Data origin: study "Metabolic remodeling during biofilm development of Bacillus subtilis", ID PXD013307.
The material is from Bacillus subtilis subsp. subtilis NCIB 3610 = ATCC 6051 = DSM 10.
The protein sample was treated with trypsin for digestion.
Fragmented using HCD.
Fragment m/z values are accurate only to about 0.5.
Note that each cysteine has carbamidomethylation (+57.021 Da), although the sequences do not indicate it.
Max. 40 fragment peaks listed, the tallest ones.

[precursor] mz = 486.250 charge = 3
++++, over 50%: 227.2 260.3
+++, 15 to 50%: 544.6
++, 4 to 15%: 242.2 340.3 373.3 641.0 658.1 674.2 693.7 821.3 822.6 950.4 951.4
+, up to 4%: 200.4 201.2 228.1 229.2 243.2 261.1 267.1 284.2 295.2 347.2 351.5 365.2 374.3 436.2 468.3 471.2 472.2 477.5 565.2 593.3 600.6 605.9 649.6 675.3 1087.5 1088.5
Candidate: AANIHEFWNNLK - 99%
Modifications: none; Calculated monoisotopic mass: 1455.7259 Da; Matched intensity: 50%; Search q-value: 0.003; Organism: Bacillus subtilis; Precursor neutral mass: 1455.728 Da; Order not shown by the fragments: N3-I4, W8-N10, L11-K12
Fragment matches:
242.2	y2-H2O
260.3	y2
471.2	y4-NH3
544.6	y8++
658.1	y10++
674.2	y5
675.3	y5 isotope
693.7	y11++
821.3	y6
950.4	y7
1087.5	y8